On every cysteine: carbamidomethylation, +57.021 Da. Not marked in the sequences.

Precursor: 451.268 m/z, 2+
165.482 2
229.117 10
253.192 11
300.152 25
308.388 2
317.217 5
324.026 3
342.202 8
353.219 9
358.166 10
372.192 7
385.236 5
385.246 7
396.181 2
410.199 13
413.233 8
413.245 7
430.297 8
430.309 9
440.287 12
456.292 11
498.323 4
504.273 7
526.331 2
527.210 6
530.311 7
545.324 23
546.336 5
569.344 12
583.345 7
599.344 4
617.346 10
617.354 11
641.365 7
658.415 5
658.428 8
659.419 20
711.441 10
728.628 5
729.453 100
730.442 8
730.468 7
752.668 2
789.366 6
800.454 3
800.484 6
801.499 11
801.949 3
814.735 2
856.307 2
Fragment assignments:
ion	m/z
int. ALD	300.152
y3	317.217
int. LDI	342.202
y4	430.297
y5	545.324
y6	658.415
y7-H2O	711.441
y7	729.453
y8	800.484
Likeliest peptide: TAALDILGK [99%]
Mods: none | Elemental formula: C40H72N10O13 | Intensity explained: 40% | Bond coverage: 6 of 8 | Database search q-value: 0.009 | Protein: HEAT repeat domain-containing protein (NEF87_004949, A0ABY6I1H4) | Precursor neutral mass: 900.521 Da | Order not shown by the fragments: L7-K9

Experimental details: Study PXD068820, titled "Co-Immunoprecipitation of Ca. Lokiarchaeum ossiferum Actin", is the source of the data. The sample was prepared from Candidatus Lokiarchaeum ossiferum. Recorded for this sample: material: formaldehyde-crosslinked cell lysate; treatment: anti-Lokiactin antibody pull-down; extract: immunoprecipitation, on-bead digest. The protein sample was treated with trypsin for digestion. Acquisition was done on timsTOF HT.